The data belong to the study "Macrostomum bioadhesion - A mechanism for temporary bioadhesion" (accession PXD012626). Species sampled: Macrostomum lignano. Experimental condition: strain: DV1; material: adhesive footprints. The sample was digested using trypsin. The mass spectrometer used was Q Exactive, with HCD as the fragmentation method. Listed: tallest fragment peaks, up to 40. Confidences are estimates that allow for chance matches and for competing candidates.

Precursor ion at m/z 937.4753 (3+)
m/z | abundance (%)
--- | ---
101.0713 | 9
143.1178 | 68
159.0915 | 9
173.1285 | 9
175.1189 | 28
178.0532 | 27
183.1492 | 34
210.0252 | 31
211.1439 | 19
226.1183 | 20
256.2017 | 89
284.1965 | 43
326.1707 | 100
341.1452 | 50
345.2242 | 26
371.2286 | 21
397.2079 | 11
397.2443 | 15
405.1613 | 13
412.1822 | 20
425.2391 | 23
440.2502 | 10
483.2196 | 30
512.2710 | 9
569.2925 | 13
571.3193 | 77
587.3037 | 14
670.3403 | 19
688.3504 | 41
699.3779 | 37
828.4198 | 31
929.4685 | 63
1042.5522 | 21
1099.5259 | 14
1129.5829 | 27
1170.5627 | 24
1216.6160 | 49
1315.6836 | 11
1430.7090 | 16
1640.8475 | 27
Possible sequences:
1) (+57.02)-LLSSETPQDAAPIDVSSLTEQPEGIR: 0.75
Measured neutral mass: 2809.404 Da
Fragment matches: y1 +R 175.1189, y3 +GI 345.2242, y5 +PE 571.3193, y6 +Q 699.3779, y7 +E 828.4198, y8 +T 929.4685, y9 +L 1042.5522, y10 +S 1129.5829, y11 +S 1216.6160, y12 +V 1315.6836, y13 +D 1430.7090, y15 +PI 1640.8475, b2 +(+57.02)-LL 284.1965, b3 +S 371.2286, b5 +SE 587.3037, b6 +T 688.3504, b10 1099.5259, b11 +A 1170.5627, b4-H2O 440.2502, b5-H2O 569.2925, b6-H2O 670.3403, a1 143.1178, a2 256.2017, int PI-CO 183.1492, int PI 211.1439, int PQ 226.1183, int PID 326.1707, int PQD 341.1452, int APID 397.2079, int SSET 405.1613, int PQDA 412.1822, int PIDV 425.2391, int PQDAA 483.2196, int PIDVS 512.2710, Q immonium 101.0713